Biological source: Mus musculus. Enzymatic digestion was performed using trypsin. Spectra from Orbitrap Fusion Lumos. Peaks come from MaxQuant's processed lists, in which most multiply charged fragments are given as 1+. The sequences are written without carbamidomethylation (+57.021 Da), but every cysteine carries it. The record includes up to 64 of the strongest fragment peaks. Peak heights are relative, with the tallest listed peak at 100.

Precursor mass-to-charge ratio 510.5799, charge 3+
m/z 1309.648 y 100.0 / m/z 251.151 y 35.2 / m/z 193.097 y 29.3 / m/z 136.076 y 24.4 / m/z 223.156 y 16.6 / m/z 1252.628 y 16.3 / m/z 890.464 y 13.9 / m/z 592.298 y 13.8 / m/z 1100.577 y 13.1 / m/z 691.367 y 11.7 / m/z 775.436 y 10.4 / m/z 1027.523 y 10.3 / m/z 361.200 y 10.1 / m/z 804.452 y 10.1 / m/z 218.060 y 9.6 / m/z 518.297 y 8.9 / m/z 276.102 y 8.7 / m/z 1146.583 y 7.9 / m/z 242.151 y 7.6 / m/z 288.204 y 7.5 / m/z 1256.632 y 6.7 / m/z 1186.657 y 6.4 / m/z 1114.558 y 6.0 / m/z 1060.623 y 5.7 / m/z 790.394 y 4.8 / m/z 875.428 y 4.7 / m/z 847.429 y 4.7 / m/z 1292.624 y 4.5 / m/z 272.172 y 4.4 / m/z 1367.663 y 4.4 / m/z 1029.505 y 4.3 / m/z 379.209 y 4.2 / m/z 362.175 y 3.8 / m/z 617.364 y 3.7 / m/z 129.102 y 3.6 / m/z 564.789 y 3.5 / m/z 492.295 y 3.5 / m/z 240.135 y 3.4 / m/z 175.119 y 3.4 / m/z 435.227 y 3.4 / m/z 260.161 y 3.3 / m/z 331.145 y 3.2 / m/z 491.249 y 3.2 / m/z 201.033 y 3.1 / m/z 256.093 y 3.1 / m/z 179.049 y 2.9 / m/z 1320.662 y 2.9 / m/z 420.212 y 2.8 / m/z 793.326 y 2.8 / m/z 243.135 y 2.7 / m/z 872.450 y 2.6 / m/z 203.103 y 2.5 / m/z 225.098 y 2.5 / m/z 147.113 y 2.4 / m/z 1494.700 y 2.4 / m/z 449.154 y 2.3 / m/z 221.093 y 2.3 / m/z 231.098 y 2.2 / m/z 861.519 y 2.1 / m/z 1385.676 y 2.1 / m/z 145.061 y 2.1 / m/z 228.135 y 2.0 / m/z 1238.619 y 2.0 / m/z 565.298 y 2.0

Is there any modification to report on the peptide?
The answer is no.

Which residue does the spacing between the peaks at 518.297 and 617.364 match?
The peaks are 99.067 apart, matching valine (V) with residue mass 99.068.

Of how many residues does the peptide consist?
Number of residues: 15.

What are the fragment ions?
890.464 y8, 775.436 y7, 1027.523 y9, 518.297 y4, 288.204 y2, 1256.632 y12, 1114.558 y10, 1367.663 y13-H2O, 617.364 y5, 175.119 y1, 256.093 b3-H2O, 872.450 y8-H2O, 1385.676 y13, 145.061 b2, 1238.619 y12-H2O

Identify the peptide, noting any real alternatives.
GSEAASHDGTVTELR
Estimated probability: 99%
Close rivals: none close